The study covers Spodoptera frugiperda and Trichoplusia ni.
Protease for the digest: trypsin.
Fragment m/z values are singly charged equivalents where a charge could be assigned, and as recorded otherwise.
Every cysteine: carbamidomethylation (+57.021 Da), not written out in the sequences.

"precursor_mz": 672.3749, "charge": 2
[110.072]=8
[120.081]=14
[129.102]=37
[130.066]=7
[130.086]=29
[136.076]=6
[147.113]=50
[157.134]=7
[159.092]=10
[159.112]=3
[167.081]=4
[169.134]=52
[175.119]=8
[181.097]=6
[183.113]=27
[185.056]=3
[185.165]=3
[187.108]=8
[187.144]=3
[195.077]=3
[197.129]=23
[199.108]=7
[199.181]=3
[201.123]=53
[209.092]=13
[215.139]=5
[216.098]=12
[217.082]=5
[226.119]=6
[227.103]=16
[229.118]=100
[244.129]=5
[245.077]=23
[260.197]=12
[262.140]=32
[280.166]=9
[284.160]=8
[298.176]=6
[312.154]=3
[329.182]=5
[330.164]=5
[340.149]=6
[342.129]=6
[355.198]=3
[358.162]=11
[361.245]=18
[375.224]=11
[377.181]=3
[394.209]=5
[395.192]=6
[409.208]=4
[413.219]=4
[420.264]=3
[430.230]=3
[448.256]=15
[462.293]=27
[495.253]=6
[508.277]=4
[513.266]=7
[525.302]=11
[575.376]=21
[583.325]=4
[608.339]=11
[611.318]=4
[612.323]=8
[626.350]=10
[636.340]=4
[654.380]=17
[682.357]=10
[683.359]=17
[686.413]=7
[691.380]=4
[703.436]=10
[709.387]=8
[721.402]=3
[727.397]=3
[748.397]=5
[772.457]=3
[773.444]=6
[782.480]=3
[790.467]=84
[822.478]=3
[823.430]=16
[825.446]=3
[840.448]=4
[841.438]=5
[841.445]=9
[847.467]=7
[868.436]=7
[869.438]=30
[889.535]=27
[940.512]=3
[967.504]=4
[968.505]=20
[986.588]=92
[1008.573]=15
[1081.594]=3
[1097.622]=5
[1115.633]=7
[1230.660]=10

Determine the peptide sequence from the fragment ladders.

The precursor's neutral mass is 1342.735 Da, given m/z 672.3749 and charge 2+.

Stepping through the y ions from the C-terminus, beginning from water plus a proton (19.018):
y1 147.113: +128.095 = K
y2 260.197: +113.084 = L/I
y3 361.245: +101.048 = T
y4 462.293: +101.048 = T
y5 575.376: +113.083 = L/I
y6 703.436: +128.060 = Q
y7 790.467: +87.031 = S
y8 889.535: +99.068 = V
y9 986.588: +97.053 = P
y10 1115.633: +129.045 = E
y11 1230.660: +115.027 = D
Intact peptide (MH+) less the final y ion: 113.08 = L/I

Reading the b ions from the N-terminus, with a proton (1.007) as the start:
b2 229.118: +228.111 = maybe D + L/I, or E + V, or M + P; order not shown
b3 358.162: +129.044 = E

The matched peptide is LDEPVSQLTTLK, calculated mass 1342.734 Da. The ladders do not distinguish L from I.

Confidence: almost certain, 99%
Peak identities: y1-H2O 129.102, y1-NH3 130.086, y1 147.113, internal-VS-CO 159.112, internal-PV-CO 169.134, internal-VS 187.108, internal-LT-CO 187.144, internal-PV 197.129, internal-EP-CO 199.108, a2 201.123, internal-EP-H2O 209.092, internal-LT 215.139, internal-SQ 216.098, internal-DE-CO 217.082, internal-EP 227.103, b2 229.118, internal-DE 245.077, y2 260.197, internal-PVS 284.160, internal-SQL 329.182, a3 330.164, b3-H2O 340.149, internal-DEP 342.129, b3 358.162, y3 361.245, internal-SQLT 430.230, y4 462.293, internal-PVSQL 525.302, y5 575.376, internal-PVSQLT 626.350, y6-NH3 686.413, y6 703.436, y7-H2O 772.457, y7-NH3 773.444, y7 790.467, y8 889.535, y9 986.588, y10-H2O 1097.622, y10 1115.633, y11 1230.660